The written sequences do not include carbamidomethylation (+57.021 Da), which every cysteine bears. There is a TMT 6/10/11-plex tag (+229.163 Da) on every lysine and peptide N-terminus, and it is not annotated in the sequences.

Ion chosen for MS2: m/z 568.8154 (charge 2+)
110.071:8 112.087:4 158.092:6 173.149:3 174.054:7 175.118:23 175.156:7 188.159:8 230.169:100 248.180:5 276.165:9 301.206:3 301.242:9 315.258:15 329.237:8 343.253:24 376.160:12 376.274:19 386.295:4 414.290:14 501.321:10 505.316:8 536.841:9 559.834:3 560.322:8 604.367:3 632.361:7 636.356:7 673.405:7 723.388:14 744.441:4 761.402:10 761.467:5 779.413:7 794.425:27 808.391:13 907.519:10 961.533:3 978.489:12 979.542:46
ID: VSGSLAW(diox)R
Chance of being right: 90%
Not ruled out: -
Modified residues: dioxidation on W7
Molecular formula: C47[13C]4H82N13[15N]O15
Monoisotopic mass: 1135.6189 Da
Backbone bonds with an ion: 5 of 7
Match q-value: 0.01
Source protein: Peptide-N(4)-(N-acetyl-beta-glucosaminyl)asparagine amidase (NEMVEDRAFT_v1g129845, A7SSF4)
Position in protein: 434-441
Taxon: Nematostella vectensis
Residues the ladder does not order: S2-S4
Peak identities: imm. R-NH3 = 112.087, y1-NH3 = 158.092, y1 = 175.118, tag ion = 230.169, a1 = 301.242, b1 = 329.237, y2-NH3 = 376.160, b4 = 560.322, b5 = 673.405, b6 = 744.441, y7 = 808.391

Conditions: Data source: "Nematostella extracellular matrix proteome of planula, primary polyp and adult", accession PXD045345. Species of origin: Nematostella vectensis. The sample: material: decellularized mesoglea (extracellular matrix). The peptides result from digestion with trypsin. Tandem mass spectra were obtained on Q Exactive.